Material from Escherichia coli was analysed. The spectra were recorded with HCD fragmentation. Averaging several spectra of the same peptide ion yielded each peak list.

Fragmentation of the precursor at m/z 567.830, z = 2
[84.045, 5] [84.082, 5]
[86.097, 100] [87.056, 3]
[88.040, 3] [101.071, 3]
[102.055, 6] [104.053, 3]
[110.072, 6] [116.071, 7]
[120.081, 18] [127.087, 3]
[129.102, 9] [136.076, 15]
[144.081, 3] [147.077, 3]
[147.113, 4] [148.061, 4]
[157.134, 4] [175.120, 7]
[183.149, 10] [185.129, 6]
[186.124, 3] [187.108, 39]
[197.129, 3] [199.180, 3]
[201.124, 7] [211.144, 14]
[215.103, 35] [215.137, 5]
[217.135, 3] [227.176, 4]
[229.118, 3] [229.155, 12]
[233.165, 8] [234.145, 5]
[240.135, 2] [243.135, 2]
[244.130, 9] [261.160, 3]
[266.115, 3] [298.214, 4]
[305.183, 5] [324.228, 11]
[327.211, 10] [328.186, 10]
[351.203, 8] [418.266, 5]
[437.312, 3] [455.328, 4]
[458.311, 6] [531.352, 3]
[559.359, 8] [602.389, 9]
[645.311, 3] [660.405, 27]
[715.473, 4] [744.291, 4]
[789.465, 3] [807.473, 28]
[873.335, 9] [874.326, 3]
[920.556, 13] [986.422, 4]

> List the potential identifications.
DVLFTTGLLR, very strong, 99%

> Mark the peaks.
{"y1": 175.120, "y4": 458.311, "y5": 559.359, "y6": 660.405, "y7": 807.473, "y8": 920.556, "b2": 215.103, "b3": 328.186, "y7-H2O": 789.465, "a1": 88.040, "a2": 187.108, "int(LL-CO)": 199.180, "int(LL)": 227.176, "int(LF-CO)": 233.165, "int(LF)": 261.160, "immonium L/I": 86.097, "immonium F": 120.081}

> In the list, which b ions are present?
b2 and b3.